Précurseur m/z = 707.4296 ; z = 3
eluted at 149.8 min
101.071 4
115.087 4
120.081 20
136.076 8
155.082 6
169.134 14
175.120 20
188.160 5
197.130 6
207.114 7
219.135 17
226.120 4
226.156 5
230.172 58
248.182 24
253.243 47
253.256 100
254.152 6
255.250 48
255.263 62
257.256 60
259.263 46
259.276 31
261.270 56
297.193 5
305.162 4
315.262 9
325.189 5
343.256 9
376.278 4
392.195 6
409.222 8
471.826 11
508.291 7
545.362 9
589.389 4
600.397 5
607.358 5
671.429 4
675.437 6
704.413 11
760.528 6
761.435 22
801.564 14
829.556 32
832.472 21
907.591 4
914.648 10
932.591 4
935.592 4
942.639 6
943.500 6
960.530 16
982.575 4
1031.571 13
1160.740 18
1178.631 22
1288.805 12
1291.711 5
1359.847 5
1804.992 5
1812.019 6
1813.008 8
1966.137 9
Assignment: (tmt)-LK(tmt)EIFAQAGPVVSFR, probability 99%
PTMs: a TMT 6/10/11-plex tag on the N-terminus and a TMT 6/10/11-plex tag on K2
Elemental formula: C94[13C]8H164N22[15N]2O24
Monoisotopic mass: 2119.2559 Da
Intensity explained: 40%
Protein: Cleavage stimulation factor subunit 2 (MGAL_10B028704, A0A8B6CNP0)
Order not fixed by the main ion series: K2-E3, S13-F14
What each peak is: tag ion at 230.172, b3 at 829.556, y11 at 1178.631, y7 at 761.435, y8 at 832.472, y1 at 175.120, imm(F) at 120.081, b6 at 1160.740, y9 at 960.530, a3 at 801.564, y10 at 1031.571, b7 at 1288.805, y6 at 704.413, b4 2+ at 471.826, a4 at 914.648, a1 at 315.262, b1 at 343.256, b5 2+ at 545.362, y3 at 409.222, y4 at 508.291, y9-NH3 at 943.500, GPV internal at 254.152, y3-NH3 at 392.195, b4 at 942.639, y12 at 1291.711, K(tmt)EI internal at 600.397, b8 at 1359.847, y5 at 607.358, AGPV internal at 325.189, b8-H2O 2+ at 671.429, imm(Q) at 101.071, AGP internal at 226.120, y2-NH3 at 305.162

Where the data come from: Sample origin: Mytilus galloprovincialis. Sample conditions: material: oocytes; multiplexed conditions: seawater control, DMSO 1.5 M, ethylene glycol 1.5 M, each cryoprotectant with flash freezing or monitored slow freezing; fraction: 8. Proteins were proteolysed with trypsin. Spectra from LTQ Orbitrap Elite.